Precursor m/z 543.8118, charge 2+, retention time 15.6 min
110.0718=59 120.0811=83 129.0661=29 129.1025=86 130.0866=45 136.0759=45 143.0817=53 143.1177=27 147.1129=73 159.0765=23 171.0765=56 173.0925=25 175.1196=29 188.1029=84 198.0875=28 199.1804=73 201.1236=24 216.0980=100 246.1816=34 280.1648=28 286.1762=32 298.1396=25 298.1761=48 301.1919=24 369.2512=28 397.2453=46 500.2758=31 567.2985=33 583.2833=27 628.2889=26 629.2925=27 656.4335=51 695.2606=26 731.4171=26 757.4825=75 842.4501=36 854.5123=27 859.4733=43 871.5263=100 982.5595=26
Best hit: NTNTLPSLVK
Est. probability: 0.99
Elemental formula: C47H83N13O16 | Share of listed intensity explained: 45% | Cleavages seen: 5 of 9 | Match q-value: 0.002 | Source protein: NADP-specific glutamate dehydrogenase 2 (GDH3, P39708) | Precursor neutral mass: 1085.609 Da
What each peak is: y1-H2O+ (129.10), y1-NH3+ (130.09), y1+ (147.11), a2+ (188.10), b2-H2O+ (198.09), b2+ (216.10), y2+ (246.18), internal-LPS-H2O (280.16), internal-LPS (298.18), internal-PSLV (397.25), y6+ (656.43), y7+ (757.48), y8+ (871.53)

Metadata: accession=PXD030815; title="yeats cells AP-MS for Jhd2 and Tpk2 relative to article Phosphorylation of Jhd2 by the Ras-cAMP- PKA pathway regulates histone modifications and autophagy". Sampled organism(s): Saccharomyces cerevisiae. Yeast grown in YPD to OD600 1.0; bead-beater lysis; anti-FLAG or IgG bead pull-down of tagged bait; on-bead reduction, alkylation, trypsin digestion; C18 desalting; nanoLC (PepMap C18, 70 min gradient) on Q Exactive HF, DDA; Proteome Discoverer search with phosphosites. Recorded for this sample: material: affinity-purified protein complexes from cell lysate; medium: YPD rich medium; time: grown to OD600 1.0; extract: anti-FLAG or IgG bead affinity purification, on-bead trypsin digest. The proteins had been digested by trypsin. Fragment spectra were generated by HCD and measured on Q Exactive HF.